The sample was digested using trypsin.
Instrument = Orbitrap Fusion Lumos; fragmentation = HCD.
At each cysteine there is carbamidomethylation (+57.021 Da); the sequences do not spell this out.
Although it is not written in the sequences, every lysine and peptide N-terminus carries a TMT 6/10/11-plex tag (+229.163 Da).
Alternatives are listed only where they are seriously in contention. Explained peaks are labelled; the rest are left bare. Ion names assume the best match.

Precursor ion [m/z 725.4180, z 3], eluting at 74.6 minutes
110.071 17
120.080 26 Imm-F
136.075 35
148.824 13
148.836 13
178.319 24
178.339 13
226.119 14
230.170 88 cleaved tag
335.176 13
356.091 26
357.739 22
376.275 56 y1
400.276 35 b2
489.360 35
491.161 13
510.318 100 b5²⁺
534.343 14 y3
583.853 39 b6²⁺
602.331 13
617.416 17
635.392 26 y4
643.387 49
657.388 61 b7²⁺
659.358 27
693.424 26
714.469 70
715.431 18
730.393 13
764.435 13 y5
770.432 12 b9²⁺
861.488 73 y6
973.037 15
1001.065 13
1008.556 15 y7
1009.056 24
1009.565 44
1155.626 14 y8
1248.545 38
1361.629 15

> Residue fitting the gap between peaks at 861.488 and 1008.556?
Here the gap is 147.068, a match for phenylalanine (F) with its residue mass of 147.068.

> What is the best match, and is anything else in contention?
GLFKDFFPETGTK
Estimated confidence: 0.99
Competing matches: none